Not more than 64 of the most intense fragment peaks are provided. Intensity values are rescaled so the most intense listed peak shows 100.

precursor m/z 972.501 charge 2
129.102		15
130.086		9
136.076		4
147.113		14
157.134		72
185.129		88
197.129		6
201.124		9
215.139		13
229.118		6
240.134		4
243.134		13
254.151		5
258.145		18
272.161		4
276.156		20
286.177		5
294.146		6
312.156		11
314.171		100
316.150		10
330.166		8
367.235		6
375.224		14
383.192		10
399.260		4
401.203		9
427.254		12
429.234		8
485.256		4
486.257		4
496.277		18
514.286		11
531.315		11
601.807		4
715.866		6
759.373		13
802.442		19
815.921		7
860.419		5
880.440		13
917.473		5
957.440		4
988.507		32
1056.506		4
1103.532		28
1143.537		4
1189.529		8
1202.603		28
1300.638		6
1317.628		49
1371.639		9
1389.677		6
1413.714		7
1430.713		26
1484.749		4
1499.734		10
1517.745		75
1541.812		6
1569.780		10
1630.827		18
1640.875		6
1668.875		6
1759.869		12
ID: AIEISLDVDADRDGVVEK
Certainty: 0.99
Other possibilities: none
Mods: none
Elemental formula: C82H138N22O32
Monoisotopic mass: 1942.9848 Da
Source protein: Protein-arginine deiminase type-2 (PADI2, Q9Y2J8)
Position in protein: 115-132
Species: Homo sapiens
Stretches of unproven order: A1-I2, R12-D13, G14-V15
Identified fragments: 314.17 b3 | 185.13 b2 | 1517.75 y14 | 157.13 a2 | 1317.63 y12 | 988.51 y9 | 1103.53 y10 | 1202.60 y11 | 1430.71 y13 | 276.16 y2 | 802.44 y7 | 496.28 b5-H2O | 1630.83 y15 | 258.15 y2-H2O | 129.10 y1-H2O | 147.11 y1 | 375.22 y3 | 243.13 IE internal | 759.37 y14^2 | 880.44 y16^2 | 215.14 IE-CO internal | 1759.87 y16 | 427.25 b4 | 514.29 b5 | 531.32 y5 | 312.16 EIS-H2O internal | 1569.78 b15 | 1499.73 y14-H2O | 316.15 SLD internal | 201.12 IS internal | 130.09 y1-NH3 | 330.17 EIS internal | 429.23 ISLD internal | 815.92 y15^2 | 715.87 y13^2 | 229.12 LD internal | 917.47 y8 | 286.18 a3 | 601.81 y11^2 | 399.26 a4

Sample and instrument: In terms of species, the sample is from Homo sapiens. Sample details: clinical group: histologically normal; time: adult; material: monocytes; extract: basic reversed-phase peptide fractionation; method: basic reversed-phase fractionation, LTQ Orbitrap Elite; fraction: 16. Fragmentation type: HCD.